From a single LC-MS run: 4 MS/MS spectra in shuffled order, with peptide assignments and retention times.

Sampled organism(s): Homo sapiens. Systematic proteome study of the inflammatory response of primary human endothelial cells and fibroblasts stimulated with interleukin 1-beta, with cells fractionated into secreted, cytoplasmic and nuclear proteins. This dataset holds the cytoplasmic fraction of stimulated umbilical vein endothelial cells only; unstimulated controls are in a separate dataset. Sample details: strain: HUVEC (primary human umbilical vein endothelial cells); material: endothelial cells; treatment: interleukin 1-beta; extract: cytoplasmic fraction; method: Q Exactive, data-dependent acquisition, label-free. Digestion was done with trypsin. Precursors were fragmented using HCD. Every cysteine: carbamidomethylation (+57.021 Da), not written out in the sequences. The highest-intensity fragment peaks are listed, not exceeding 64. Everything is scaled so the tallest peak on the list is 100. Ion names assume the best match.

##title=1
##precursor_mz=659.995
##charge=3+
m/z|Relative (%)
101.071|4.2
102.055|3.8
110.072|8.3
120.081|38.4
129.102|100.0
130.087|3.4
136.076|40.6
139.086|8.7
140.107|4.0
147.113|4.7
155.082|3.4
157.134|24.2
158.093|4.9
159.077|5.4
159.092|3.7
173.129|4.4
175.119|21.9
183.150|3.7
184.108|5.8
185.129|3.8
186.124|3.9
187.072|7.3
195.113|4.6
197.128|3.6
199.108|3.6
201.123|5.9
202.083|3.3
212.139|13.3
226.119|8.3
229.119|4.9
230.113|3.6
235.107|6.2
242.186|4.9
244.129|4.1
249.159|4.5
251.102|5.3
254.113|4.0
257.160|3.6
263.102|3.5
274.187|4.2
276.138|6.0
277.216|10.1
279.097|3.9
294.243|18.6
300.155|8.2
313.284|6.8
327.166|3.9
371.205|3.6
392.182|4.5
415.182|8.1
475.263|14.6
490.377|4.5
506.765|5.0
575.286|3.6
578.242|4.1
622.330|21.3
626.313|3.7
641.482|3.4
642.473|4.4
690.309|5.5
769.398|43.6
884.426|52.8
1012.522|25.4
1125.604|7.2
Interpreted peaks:
175.119  y1+
274.187  y2+
475.263  y4+
622.330  y5+
769.398  y6+
884.426  y7+
1012.522  y8+
506.765  y8++
1125.604  y9+
276.138  b2+
575.286  b5+
690.309  b6+
158.093  y1-NH3+
257.160  y2-NH3+
371.205  y3-NH3+
212.139  b2-CH4SO+
327.166  b3-CH4SO+
626.313  b6-CH4SO+
157.134  internal AL-CO
159.077  internal DA-CO
185.129  internal AL
187.072  internal DA
201.123  internal LD-CO
202.083  internal SN
229.119  internal LD
235.107  internal FS
242.186  internal LK
244.129  internal KD
251.102  internal DY-CO
263.102  internal DF
279.097  internal DY
300.155  internal DAL
392.182  internal LDY
415.182  internal DALD
120.081  imm F
136.076  imm Y
Candidate sequences:
1) M[Oxidation]KDALDYLKDFFSNVR - 0.98
RT: 222.5 min

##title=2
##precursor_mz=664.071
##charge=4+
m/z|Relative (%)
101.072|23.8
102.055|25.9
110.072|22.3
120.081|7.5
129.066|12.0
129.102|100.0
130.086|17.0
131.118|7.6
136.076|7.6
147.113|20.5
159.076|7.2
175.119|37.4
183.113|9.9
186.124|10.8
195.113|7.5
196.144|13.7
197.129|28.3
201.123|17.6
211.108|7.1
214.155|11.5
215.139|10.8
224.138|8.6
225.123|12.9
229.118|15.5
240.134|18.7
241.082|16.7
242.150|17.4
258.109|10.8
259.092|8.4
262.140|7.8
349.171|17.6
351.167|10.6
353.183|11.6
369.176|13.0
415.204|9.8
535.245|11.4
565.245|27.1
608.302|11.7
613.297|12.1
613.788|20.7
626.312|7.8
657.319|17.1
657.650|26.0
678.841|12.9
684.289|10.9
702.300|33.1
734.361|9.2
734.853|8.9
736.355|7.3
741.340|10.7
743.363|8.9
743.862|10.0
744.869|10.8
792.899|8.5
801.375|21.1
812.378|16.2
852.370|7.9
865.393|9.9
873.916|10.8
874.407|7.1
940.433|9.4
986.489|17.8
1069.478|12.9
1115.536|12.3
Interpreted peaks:
147.113  y1+
262.140  y2+
349.171  y3+
565.245  y5+
702.300  y6+
801.375  y7+
986.489  y9+
1115.536  y10+
415.204  y11+++
678.841  y12++
743.363  y13++
792.899  y14++
240.134  b2+
369.176  b3+
626.312  b5+
741.340  b6+
812.378  b7+
940.433  b8+
1069.478  b9+
535.245  b9++
129.102  y1-H2O+
130.086  y1-NH3+
684.289  y6-H2O+
613.297  y11-H2O++
613.788  y11-NH3++
734.361  y13-H2O++
734.853  y13-NH3++
351.167  b3-H2O+
608.302  b5-H2O+
186.124  internal GK
201.123  internal EV-CO
211.108  internal EV-H2O
214.155  internal LQ-CO
229.118  internal EV
242.150  internal LQ
258.109  internal QE
101.072  imm Q
102.055  imm E
110.072  imm H
743.862  y13++ iso1
Candidate sequences:
1) [Gln->pyro-Glu]-QKEKEDAQEVELQEGKVHSESDK - 0.99
RT: 11.4 min

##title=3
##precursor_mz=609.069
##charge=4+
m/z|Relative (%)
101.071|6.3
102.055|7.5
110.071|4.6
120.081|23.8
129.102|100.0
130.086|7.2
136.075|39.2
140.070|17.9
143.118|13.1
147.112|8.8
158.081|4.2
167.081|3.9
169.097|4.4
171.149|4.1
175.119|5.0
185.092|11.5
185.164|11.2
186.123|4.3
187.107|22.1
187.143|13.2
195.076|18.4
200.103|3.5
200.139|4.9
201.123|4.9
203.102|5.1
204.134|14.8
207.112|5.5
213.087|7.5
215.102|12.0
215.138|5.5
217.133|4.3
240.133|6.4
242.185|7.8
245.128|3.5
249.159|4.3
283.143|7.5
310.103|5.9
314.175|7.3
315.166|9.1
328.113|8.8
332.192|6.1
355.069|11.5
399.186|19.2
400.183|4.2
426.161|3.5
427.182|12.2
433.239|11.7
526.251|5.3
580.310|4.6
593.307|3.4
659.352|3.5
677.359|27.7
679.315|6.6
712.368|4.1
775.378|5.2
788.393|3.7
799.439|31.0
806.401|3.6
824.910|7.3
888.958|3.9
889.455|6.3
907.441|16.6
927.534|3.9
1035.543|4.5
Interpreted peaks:
147.112  y1+
204.134  y2+
332.192  y3+
433.239  y4+
580.310  y5+
677.359  y6+
806.401  y7+
907.441  y8+
1035.543  y9+
775.378  y14++
824.910  y15++
888.958  y16++
129.102  y1-H2O+
130.086  y1-NH3+
186.123  y2-H2O+
187.107  y2-NH3+
315.166  y3-NH3+
659.352  y6-H2O+
788.393  y7-H2O+
213.087  b2-H2O+
328.113  b3-H2O+
427.182  b4-H2O+
526.251  b5-H2O+
102.055  a1+
203.102  a2+
400.183  internal AQEA
101.071  imm Q
120.081  imm F
889.455  y16++ iso1
Candidate sequences:
1) ETDVVLKVDAQEAKTEPFTQGK - 0.99
RT: 81.2 min

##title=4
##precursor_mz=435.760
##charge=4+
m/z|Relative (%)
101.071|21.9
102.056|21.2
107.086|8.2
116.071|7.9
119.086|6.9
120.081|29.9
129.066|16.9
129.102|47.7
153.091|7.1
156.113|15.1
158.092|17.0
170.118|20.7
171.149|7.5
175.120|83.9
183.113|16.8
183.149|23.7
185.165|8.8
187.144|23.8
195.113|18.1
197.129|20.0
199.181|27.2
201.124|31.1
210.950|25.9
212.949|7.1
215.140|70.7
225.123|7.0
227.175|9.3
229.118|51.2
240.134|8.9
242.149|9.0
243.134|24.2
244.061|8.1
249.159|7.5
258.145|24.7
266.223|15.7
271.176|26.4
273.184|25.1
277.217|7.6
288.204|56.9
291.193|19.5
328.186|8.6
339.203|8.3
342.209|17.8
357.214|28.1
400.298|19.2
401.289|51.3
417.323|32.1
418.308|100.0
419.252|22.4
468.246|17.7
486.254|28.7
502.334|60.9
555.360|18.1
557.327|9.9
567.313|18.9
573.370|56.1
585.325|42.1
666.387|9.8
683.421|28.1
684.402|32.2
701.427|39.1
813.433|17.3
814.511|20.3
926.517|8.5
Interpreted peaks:
175.120  y1+
288.204  y2+
401.289  y3+
502.334  y4+
573.370  y5+
701.427  y6+
814.511  y7+
258.145  b2+
357.214  b3+
486.254  b4+
585.325  b5+
684.402  b6+
813.433  b7+
926.517  b8+
158.092  y1-NH3+
271.176  y2-NH3+
555.360  y5-H2O+
683.421  y6-H2O+
342.209  y6-H2O++
240.134  b2-H2O+
339.203  b3-H2O+
468.246  b4-H2O+
567.313  b5-H2O+
666.387  b6-H2O+
557.327  a5+
187.144  internal TI-CO
197.129  internal TI-H2O
199.181  internal II-CO
201.124  internal EV-CO
215.140  internal TI
225.123  internal EI-H2O
227.175  internal II
229.118  internal EV
242.149  internal IQ
243.134  internal EI
328.186  internal VEV
101.071  imm Q
102.056  imm E
Candidate sequences:
1) KEVEVVEIIQATIIR - 0.90
RT: 194.5 min